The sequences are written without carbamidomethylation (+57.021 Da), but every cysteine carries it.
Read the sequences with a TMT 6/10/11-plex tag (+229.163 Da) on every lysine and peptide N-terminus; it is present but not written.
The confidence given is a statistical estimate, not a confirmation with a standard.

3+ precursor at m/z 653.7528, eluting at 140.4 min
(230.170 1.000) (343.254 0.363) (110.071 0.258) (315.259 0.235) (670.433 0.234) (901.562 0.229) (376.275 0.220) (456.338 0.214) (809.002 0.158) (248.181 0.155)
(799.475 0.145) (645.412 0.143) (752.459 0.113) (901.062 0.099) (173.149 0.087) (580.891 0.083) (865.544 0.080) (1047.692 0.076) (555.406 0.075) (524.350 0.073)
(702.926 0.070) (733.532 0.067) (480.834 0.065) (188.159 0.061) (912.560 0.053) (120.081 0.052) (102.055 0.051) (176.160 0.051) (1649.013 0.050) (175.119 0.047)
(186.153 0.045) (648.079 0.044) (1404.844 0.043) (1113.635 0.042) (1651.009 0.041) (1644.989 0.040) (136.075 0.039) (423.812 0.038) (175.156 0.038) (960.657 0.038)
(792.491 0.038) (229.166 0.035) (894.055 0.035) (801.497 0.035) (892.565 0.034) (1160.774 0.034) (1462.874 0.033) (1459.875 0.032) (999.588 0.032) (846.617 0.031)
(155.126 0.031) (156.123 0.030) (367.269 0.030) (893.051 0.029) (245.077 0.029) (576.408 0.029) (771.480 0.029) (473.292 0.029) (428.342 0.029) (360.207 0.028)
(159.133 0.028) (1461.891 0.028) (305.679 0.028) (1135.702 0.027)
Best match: IIVDELSNLKK (confident, 99%)
Modifications: only the fixed ones
Calculated mass: 1958.2384 Da
Error: -1.0 ppm
Intensity explained: 68%
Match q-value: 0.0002
Protein's organism: Mus musculus
Measured neutral mass: 1958.237 Da
Identified fragments: 102.055 -> imm. E; 230.170 -> cleaved tag; 245.077 -> internal DE; 315.259 -> a1; 343.254 -> b1; 367.269 -> y2^2+; 376.275 -> y1; 423.812 -> y3^2+; 428.342 -> a2; 456.338 -> b2; 480.834 -> y4^2+; 524.350 -> y5^2+; 555.406 -> b3; 580.891 -> y6^2+; 645.412 -> y7^2+; 648.079 -> parent-NH3^3+; 670.433 -> b4; 702.926 -> y8^2+; 733.532 -> y2; 752.459 -> y9^2+; 771.480 -> a5; 792.491 -> b10^2+; 799.475 -> b5; 809.002 -> y10^2+; 846.617 -> y3; 912.560 -> b6; 960.657 -> y4; 999.588 -> b7; 1047.692 -> y5; 1113.635 -> b8; 1160.774 -> y6; 1404.844 -> y8

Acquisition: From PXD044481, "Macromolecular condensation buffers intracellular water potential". Organism(s): Mus musculus. The sample: material: primary lung fibroblasts; tmt channels: control, hypoosmotic, hyperosmotic, low temperature, high temperature (duplicates) mixed in one run. Proteolysis: trypsin. Peptides were fragmented with HCD and the spectra were recorded on Q Exactive.